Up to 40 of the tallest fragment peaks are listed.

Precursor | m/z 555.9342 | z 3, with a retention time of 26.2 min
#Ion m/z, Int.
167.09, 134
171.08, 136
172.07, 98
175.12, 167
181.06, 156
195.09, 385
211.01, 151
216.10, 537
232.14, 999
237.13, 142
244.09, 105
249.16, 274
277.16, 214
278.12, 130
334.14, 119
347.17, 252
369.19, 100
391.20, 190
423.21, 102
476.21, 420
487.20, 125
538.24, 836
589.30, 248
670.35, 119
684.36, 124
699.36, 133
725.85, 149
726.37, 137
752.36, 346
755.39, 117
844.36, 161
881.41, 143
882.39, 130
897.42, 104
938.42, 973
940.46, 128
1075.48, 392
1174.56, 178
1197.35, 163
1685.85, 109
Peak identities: y2 at 232.14, y8 at 938.42, y9^2 at 538.24, b2 at 216.10, y4 at 476.21, y9 at 1075.48, internal HG at 195.09, y6 at 752.36, internal YL-28 at 249.16, y3 at 347.17, y5 at 589.30, internal YL at 277.16, internal NYL at 391.20, y10 at 1174.56, y1 at 175.12, y12^2 at 725.85, y7 at 881.41, internal VH at 237.13, internal HG-28 at 167.09, internal NY at 278.12, b8-17 at 897.42
Peptide call: TNYLVHGEYLEDGR [near certain, 99%]
Modifications: none
Calculated mass: 1664.7794 Da
Precursor mass error: +0.8 ppm
Matched intensity: 75%
Backbone bonds with an ion: 11 of 13
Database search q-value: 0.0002
Order not fixed by the main ion series: T1-N2, Y3-L4

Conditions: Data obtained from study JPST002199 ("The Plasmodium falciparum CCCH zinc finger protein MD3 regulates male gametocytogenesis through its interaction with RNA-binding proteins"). Sample details: organism: Plasmodium falciparum. Proteins were digested with trypsin. Frag. method: HCD.